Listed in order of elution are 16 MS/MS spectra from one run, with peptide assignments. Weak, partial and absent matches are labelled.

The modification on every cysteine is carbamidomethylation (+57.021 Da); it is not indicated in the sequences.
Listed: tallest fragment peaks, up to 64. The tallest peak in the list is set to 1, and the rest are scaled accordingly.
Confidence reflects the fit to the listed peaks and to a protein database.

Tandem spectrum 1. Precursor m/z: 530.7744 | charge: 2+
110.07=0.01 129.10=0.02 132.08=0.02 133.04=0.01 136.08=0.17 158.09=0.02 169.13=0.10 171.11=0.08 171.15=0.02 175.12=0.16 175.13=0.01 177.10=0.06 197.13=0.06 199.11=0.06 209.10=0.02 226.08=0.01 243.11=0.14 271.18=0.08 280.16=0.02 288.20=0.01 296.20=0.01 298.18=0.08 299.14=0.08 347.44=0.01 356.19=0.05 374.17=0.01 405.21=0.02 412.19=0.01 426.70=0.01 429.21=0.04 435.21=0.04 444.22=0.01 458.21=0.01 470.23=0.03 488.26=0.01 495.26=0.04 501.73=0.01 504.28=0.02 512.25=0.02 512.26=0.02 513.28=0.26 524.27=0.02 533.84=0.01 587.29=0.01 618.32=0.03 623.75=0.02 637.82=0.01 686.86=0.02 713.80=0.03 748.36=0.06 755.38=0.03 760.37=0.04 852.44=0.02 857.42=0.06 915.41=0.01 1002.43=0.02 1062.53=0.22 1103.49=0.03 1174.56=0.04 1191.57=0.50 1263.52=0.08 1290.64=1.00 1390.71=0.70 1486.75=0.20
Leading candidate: unidentified

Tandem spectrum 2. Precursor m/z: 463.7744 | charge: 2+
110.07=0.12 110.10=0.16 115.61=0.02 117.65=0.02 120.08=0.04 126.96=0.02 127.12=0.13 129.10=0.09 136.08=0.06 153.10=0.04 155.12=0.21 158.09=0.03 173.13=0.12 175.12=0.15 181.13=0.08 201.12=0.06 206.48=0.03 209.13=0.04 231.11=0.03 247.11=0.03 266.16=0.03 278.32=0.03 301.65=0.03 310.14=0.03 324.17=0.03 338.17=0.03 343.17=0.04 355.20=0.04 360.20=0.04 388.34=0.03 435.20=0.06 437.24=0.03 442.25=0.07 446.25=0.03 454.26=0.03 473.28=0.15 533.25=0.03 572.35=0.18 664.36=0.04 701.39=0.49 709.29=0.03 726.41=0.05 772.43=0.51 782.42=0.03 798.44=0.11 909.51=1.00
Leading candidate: KPEAGGVIR
Estimated confidence: 75%
Competing matches: none
Fragment matches: 175.12 = y1+ | 572.35 = y6+ | 701.39 = y7+ | 798.44 = y8+ | 355.20 = b3+ | 158.09 = y1-NH3+ | 209.13 = b2-NH3+ | 338.17 = b3-NH3+

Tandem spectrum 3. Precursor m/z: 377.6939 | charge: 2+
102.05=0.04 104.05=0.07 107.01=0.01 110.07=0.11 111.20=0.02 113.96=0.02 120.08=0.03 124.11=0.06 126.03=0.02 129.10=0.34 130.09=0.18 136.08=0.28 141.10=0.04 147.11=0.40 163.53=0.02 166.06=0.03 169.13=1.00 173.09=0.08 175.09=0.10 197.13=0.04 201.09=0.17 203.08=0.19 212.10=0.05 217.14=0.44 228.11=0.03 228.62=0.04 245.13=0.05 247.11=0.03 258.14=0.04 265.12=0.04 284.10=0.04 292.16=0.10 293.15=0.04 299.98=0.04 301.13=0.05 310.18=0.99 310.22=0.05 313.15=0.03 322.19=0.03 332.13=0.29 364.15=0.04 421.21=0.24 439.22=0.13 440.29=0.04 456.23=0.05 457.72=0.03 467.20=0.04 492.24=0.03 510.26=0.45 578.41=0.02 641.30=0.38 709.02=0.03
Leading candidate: not identified

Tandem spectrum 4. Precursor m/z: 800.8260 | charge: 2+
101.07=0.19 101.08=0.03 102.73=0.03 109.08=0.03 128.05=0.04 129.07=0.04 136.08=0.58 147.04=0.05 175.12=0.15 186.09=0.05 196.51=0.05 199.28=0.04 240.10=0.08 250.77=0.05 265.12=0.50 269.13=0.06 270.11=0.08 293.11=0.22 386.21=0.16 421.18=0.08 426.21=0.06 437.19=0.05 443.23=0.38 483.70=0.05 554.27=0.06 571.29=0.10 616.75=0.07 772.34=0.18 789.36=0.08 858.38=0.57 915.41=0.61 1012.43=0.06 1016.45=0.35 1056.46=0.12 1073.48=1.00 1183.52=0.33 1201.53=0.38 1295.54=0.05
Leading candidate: not identified

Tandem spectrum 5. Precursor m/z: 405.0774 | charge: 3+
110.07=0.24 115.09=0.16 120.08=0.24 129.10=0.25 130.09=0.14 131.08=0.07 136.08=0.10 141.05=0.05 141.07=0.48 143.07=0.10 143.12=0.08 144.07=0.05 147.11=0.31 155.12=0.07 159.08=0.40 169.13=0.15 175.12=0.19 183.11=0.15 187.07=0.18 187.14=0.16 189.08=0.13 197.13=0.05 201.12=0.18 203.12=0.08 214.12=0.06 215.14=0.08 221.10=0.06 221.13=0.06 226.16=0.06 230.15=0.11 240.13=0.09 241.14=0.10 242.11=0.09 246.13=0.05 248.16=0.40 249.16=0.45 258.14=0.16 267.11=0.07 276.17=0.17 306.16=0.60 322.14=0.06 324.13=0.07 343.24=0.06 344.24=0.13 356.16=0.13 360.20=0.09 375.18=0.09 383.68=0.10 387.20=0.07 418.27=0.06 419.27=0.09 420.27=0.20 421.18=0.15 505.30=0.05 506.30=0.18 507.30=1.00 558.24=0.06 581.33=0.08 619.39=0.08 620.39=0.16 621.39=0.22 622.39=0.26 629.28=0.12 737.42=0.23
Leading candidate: no peptide assigned

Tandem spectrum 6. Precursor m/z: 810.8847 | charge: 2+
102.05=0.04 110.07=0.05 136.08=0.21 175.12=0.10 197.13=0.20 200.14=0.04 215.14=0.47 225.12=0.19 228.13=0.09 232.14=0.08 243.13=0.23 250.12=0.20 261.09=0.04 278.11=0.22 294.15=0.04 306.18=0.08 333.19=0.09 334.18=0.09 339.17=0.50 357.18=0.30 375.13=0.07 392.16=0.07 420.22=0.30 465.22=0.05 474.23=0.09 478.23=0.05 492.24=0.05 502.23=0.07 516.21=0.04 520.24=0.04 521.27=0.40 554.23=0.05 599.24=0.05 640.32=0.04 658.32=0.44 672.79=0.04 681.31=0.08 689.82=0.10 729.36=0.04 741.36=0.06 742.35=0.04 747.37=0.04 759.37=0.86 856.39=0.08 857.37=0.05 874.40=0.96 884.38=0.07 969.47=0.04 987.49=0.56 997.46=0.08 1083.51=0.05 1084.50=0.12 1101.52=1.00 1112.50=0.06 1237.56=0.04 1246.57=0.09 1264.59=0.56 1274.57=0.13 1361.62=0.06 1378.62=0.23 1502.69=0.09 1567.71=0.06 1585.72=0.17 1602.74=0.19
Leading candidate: ELNYNLDTHTSTGR
Estimated confidence: 99%
Competing matches: none
Error: +0.5 ppm
Fragment matches: 175.12 = y1+ | 232.14 = y2+ | 333.19 = y3+ | 420.22 = y4+ | 521.27 = y5+ | 658.32 = y6+ | 759.37 = y7+ | 874.40 = y8+ | 987.49 = y9+ | 1101.52 = y10+ | 1264.59 = y11+ | 1378.62 = y12+ | 689.82 = y12++ | 243.13 = b2+ | 357.18 = b3+ | 520.24 = b4+ | 747.37 = b6+ | 640.32 = y6-H2O+ | 741.36 = y7-H2O+ | 742.35 = y7-NH3+ | 856.39 = y8-H2O+ | 857.37 = y8-NH3+ | 969.47 = y9-H2O+ | 1083.51 = y10-H2O+ | 1084.50 = y10-NH3+ | 1246.57 = y11-H2O+ | 681.31 = y12-NH3++ | 225.12 = b2-H2O+ | 339.17 = b3-H2O+ | 502.23 = b4-H2O+ | 729.36 = b6-H2O+ | 102.05 = a1+ | 215.14 = a2+ | 492.24 = a4+ | 200.14 = int. LN-CO | 228.13 = int. LN | 250.12 = int. NY-CO | 278.11 = int. NY | 392.16 = int. NYN | 110.07 = imm(H) | 136.08 = imm(Y)

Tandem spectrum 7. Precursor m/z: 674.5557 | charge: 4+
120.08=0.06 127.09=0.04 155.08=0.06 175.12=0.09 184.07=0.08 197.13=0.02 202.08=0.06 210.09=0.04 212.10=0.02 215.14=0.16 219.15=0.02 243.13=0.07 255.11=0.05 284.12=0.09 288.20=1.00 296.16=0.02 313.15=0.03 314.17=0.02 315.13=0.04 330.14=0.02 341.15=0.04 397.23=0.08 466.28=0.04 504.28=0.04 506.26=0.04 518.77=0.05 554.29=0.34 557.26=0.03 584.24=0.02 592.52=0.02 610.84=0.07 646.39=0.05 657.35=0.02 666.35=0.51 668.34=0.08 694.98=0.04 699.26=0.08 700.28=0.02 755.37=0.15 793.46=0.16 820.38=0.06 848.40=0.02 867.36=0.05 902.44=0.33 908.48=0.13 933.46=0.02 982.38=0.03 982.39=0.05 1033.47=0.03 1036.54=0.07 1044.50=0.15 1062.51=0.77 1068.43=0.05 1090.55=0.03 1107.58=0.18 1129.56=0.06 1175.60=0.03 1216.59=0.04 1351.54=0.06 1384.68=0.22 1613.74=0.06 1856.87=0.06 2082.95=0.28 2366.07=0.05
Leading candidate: GGSAGPGEPEYGHDPASGGIFSSDYKR
Estimated confidence: 90%
Competing matches: none
Error: -0.3 ppm
Fragment matches: 175.12 = y1+ | 466.28 = y3+ | 668.34 = y5+ | 755.37 = y6+ | 902.44 = y7+ | 1129.56 = y10+ | 1216.59 = y11+ | 1384.68 = y13+ | 1856.87 = y17+ | 2082.95 = y19+ | 694.98 = y19+++ | 2366.07 = y22+ | 202.08 = b3+ | 330.14 = b5+ | 1033.47 = y19-NH3++ | 184.07 = b3-H2O+ | 255.11 = b4-H2O+ | 212.10 = int. GPG | 284.12 = int. PGE | 313.15 = int. SAGP | 341.15 = int. GPGE | 584.24 = int. PEYGH | 120.08 = imm(F)

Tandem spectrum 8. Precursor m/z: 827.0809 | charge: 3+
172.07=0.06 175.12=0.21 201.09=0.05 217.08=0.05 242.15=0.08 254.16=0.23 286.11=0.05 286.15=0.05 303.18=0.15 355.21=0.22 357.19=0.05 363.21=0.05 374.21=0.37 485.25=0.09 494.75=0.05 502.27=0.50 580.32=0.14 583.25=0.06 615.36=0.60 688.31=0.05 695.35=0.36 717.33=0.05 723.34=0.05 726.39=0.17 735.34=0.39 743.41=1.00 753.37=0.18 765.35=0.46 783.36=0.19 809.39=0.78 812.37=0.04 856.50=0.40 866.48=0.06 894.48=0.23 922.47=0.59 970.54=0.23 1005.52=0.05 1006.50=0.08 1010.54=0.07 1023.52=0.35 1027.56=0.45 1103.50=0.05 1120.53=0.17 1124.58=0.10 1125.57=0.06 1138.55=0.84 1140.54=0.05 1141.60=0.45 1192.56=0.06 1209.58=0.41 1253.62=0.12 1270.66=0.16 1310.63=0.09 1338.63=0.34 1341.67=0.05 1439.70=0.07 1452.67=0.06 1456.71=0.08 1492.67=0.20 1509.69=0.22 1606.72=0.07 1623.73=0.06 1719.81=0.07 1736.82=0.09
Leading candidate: RPTPQDNLTDAENGNIQLQAQR
Estimated confidence: 99%
Competing matches: none
Error: -0.1 ppm
Fragment matches: 175.12 = y1+ | 303.18 = y2+ | 374.21 = y3+ | 502.27 = y4+ | 615.36 = y5+ | 743.41 = y6+ | 856.50 = y7+ | 970.54 = y8+ | 1027.56 = y9+ | 1141.60 = y10+ | 1270.66 = y11+ | 1341.67 = y12+ | 1456.71 = y13+ | 254.16 = b2+ | 355.21 = b3+ | 580.32 = b5+ | 695.35 = b6+ | 809.39 = b7+ | 922.47 = b8+ | 1023.52 = b9+ | 1138.55 = b10+ | 1209.58 = b11+ | 1338.63 = b12+ | 1452.67 = b13+ | 1509.69 = b14+ | 1623.73 = b15+ | 812.37 = b15++ | 1736.82 = b16+ | 286.15 = y2-NH3+ | 357.19 = y3-NH3+ | 485.25 = y4-NH3+ | 726.39 = y6-NH3+ | 1010.54 = y9-NH3+ | 1124.58 = y10-NH3+ | 1253.62 = y11-NH3+ | 1006.50 = b9-NH3+ | 1120.53 = b10-H2O+ | 1192.56 = b11-NH3+ | 1492.67 = b14-NH3+ | 1606.72 = b15-NH3+ | 894.48 = a8+ | 1310.63 = a12+ | 172.07 = int. NG | 201.09 = int. AE | 217.08 = int. TD | 242.15 = int. IQ | 286.11 = int. NGN

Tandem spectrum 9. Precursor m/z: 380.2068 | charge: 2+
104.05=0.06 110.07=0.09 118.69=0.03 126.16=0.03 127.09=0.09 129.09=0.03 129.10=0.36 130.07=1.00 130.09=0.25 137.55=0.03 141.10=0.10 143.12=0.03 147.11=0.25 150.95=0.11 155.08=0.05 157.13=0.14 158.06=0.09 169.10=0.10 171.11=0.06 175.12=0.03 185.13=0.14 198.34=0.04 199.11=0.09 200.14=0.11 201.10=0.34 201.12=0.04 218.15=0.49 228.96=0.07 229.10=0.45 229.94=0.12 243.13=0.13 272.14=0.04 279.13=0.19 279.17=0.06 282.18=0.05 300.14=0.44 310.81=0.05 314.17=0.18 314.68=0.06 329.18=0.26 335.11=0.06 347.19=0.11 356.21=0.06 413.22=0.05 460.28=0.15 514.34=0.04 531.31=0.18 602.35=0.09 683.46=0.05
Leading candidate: none found

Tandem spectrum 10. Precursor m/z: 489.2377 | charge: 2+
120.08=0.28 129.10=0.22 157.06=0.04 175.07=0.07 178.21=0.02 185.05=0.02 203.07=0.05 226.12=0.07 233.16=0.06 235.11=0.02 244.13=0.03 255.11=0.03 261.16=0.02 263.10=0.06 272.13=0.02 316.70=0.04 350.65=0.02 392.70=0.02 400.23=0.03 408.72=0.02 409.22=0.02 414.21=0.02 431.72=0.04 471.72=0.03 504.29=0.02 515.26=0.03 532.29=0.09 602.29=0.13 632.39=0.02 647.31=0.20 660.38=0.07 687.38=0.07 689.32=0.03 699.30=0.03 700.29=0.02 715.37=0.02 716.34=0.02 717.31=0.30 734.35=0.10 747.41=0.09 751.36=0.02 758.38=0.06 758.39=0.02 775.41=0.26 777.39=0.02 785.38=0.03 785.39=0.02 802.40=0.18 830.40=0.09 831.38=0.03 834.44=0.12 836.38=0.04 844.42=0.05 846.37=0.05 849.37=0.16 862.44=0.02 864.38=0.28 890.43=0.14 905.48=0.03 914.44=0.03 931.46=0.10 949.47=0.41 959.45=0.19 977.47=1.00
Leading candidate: KDVCVDNK
Estimated confidence: 60%
Competing matches: DKSHFTDK 5%
Fragment matches for the first candidate: 261.16 = y2+ | 734.35 = y6+ | 849.37 = y7+ | 244.13 = b2+ | 602.29 = b5+ | 717.31 = b6+ | 831.38 = b7+ | 129.10 = y1-H2O+ | 716.34 = y6-H2O+ | 226.12 = b2-H2O+ | 699.30 = b6-H2O+ | 700.29 = b6-NH3+ | 350.65 = b6-NH3++ | 977.47 = precursor+

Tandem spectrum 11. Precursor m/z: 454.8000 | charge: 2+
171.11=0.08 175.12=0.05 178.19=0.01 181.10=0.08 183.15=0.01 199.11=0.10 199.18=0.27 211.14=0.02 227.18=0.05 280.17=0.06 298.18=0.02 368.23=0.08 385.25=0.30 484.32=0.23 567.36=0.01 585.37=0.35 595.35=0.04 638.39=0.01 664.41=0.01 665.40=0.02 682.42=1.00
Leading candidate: LIPTVPLR
Estimated confidence: 90%
Competing matches: none
Error: -0.0 ppm
Fragment matches: 175.12 = y1+ | 385.25 = y3+ | 484.32 = y4+ | 585.37 = y5+ | 682.42 = y6+ | 227.18 = b2+ | 368.23 = y3-NH3+ | 567.36 = y5-H2O+ | 664.41 = y6-H2O+ | 665.40 = y6-NH3+ | 199.18 = a2+ | 171.11 = int. PT-CO | 181.10 = int. PT-H2O | 183.15 = int. IP-CO | 199.11 = int. PT | 211.14 = int. IP | 280.17 = int. PTV-H2O | 298.18 = int. PTV

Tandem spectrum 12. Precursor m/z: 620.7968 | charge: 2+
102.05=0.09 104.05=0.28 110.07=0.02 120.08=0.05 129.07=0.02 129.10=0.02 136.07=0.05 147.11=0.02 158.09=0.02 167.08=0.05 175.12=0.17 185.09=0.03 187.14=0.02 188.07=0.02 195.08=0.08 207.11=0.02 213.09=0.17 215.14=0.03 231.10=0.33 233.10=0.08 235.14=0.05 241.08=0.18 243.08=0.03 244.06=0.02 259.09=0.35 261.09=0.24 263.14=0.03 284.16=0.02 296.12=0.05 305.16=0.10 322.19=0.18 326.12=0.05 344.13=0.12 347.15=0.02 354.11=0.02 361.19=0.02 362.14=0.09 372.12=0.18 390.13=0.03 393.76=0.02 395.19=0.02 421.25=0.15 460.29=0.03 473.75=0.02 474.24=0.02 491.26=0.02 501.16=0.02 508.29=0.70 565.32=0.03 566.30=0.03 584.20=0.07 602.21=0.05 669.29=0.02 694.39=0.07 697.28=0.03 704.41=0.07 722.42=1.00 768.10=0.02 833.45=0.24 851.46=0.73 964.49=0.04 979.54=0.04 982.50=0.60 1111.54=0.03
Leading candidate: EEMETLSVFR
Estimated confidence: 99%
Competing matches: none
Error: -1.2 ppm
Fragment matches: 175.12 = y1+ | 322.19 = y2+ | 421.25 = y3+ | 508.29 = y4+ | 722.42 = y6+ | 851.46 = y7+ | 982.50 = y8+ | 1111.54 = y9+ | 259.09 = b2+ | 390.13 = b3+ | 158.09 = y1-NH3+ | 305.16 = y2-NH3+ | 491.26 = y4-NH3+ | 704.41 = y6-H2O+ | 833.45 = y7-H2O+ | 964.49 = y8-H2O+ | 241.08 = b2-H2O+ | 372.12 = b3-H2O+ | 501.16 = b4-H2O+ | 602.21 = b5-H2O+ | 102.05 = a1+ | 231.10 = a2+ | 362.14 = a3+ | 187.14 = int. TL-CO | 215.14 = int. TL | 233.10 = int. EM-CO | 243.08 = int. EM-H2O | 261.09 = int. EM | 104.05 = imm(M) | 120.08 = imm(F)

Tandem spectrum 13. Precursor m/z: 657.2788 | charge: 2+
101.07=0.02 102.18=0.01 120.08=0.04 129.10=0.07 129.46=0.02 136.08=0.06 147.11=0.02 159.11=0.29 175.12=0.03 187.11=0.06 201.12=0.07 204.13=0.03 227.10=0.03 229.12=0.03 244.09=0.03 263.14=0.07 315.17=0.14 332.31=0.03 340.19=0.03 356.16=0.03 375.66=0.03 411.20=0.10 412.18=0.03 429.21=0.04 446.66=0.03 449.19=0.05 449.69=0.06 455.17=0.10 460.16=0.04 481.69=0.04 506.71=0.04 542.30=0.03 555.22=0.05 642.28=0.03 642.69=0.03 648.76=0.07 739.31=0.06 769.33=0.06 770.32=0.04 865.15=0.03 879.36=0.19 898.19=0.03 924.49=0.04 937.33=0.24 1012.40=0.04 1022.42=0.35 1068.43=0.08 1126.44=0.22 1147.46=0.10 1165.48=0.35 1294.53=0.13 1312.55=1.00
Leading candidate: none found

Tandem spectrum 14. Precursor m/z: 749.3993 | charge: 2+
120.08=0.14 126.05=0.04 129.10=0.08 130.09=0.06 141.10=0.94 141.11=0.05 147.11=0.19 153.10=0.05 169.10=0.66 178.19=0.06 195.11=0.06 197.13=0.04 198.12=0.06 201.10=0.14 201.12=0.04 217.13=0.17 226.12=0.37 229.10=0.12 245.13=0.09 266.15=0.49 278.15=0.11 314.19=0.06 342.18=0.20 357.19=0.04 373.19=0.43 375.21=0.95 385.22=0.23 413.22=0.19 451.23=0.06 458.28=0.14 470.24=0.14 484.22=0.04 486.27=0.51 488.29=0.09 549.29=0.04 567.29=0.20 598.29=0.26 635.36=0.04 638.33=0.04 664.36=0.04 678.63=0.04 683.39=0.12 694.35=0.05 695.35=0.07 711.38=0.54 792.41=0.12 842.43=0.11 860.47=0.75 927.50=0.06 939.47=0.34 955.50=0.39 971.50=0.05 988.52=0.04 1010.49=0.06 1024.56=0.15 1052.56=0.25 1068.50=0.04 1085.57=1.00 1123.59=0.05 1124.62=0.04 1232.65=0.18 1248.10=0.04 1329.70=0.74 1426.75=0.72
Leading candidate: APPFPQPQFIPMK
Estimated confidence: 99%
Competing matches: none
Error: -0.6 ppm
Fragment matches: 147.11 = y1+ | 278.15 = y2+ | 375.21 = y3+ | 488.29 = y4+ | 635.36 = y5+ | 860.47 = y7+ | 988.52 = y8+ | 1085.57 = y9+ | 1232.65 = y10+ | 1329.70 = y11+ | 1426.75 = y12+ | 169.10 = b2+ | 266.15 = b3+ | 413.22 = b4+ | 638.33 = b6+ | 1010.49 = b9+ | 1123.59 = b10+ | 129.10 = y1-H2O+ | 130.09 = y1-NH3+ | 357.19 = y3-H2O+ | 971.50 = y8-NH3+ | 141.10 = a2+ | 385.22 = a4+ | 195.11 = int. PP | 198.12 = int. PQ-CO | 201.10 = int. PM-CO | 217.13 = int. PF-CO | 226.12 = int. PQ | 229.10 = int. PM | 245.13 = int. PF | 342.18 = int. PPF | 373.19 = int. FPQ | 451.23 = int. PQPQ | 470.24 = int. PFPQ | 486.27 = int. PQFI | 567.29 = int. PPFPQ | 598.29 = int. PQPQF | 695.35 = int. PFPQPQ | 711.38 = int. PQPQFI | 120.08 = imm(F)

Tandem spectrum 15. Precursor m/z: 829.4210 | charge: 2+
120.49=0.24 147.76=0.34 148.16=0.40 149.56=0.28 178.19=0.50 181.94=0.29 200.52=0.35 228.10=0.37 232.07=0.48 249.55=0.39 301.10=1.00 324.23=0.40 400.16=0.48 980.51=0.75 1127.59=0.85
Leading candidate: ACSVIFPLIYSEMK
Estimated confidence: 60%
Competing matches: none
Fragment matches: 980.51 = y8+ | 1127.59 = y9+ | 232.07 = b2+ | 301.10 = b3-H2O+ | 400.16 = b4-H2O+ | 324.23 = int. PLI

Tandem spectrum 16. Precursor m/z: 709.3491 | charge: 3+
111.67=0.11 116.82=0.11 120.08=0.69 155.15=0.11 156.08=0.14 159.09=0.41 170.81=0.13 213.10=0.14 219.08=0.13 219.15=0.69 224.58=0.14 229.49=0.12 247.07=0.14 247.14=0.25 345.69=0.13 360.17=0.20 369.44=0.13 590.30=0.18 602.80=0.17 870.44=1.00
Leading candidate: no reliable match

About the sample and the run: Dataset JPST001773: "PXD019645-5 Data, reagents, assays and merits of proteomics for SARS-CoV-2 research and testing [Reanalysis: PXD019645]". Proteins were cut into peptides with trypsin. Analysis was carried out on Orbitrap Fusion Lumos.